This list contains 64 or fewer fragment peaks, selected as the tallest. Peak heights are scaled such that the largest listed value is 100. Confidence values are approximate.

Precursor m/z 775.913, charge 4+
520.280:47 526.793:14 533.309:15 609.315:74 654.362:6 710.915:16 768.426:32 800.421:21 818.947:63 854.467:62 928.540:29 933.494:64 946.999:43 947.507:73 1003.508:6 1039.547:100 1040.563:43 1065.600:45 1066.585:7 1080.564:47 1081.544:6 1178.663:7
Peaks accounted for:
y8+	928.540
y9+	1065.600
y9++	533.309
y11++	654.362
y12++	710.915
y13++	768.426
y14++	818.947
y15++	854.467
y17++	946.999
b5+	609.315
b9+	933.494
b10+	1080.564
y17++ iso1	947.507
Putative peptide: VMIHQPLGGFQGQATDIEIHAQEILNIK
How sure: 0.90
Competing matches: none close
Mods: none
Matched intensity: 69%
Backbone bonds with an ion: 11 of 27
Species: Pseudomonas putida
Observed mass: 3099.623 Da
Stretches of unproven order: V1-Q5, P6-G9, G12-Q13, E18-I19, A21-K28

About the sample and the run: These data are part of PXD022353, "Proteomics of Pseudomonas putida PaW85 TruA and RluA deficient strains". Source species: Pseudomonas putida KT2440. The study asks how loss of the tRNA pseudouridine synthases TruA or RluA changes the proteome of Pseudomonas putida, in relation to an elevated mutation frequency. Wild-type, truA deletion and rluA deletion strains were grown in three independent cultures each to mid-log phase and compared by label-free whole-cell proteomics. Sample details: strain: PaW85 (KT2440 isogenic); material: whole cells; genotype: wild type; medium: M9 glucose + casamino acids; time: mid-log phase. The protein sample was treated with trypsin for digestion. The experiment used LTQ Orbitrap XL as its mass spectrometer.